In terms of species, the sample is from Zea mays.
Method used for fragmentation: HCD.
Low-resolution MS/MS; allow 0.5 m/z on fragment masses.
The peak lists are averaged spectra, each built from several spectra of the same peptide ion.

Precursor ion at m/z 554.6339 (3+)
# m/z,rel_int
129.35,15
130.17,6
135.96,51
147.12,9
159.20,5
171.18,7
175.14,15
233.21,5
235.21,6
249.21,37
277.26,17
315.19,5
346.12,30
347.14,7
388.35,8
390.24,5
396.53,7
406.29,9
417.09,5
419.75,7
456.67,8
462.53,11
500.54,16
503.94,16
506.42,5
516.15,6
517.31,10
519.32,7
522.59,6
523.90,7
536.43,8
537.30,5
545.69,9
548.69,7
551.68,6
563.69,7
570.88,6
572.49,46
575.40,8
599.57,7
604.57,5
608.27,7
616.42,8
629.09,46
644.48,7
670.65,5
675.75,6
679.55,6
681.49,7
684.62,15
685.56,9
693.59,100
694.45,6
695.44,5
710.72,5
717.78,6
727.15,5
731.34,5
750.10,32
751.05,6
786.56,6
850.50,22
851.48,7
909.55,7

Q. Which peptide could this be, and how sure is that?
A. YLELHRPHVEAAAR (very high, 99%)

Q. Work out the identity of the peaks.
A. 693.59 y12++ | 135.96 Imm-Y | 629.09 y11++ | 572.49 y10++ | 249.21 a2+ | 750.10 y13++ | 850.50 y8+ | 277.26 b2+ | 503.94 y9++ | 500.54 y13+++ | 175.14 y1+ | 684.62 y12-H2O++ | 517.31 y5+ | 406.29 b3+ | 616.42 y6+ | 388.35 y4+ | 851.48 y8+ iso1 | 523.90 b8++ | 519.32 b4+ | 909.55 b7+ | 159.20 y3++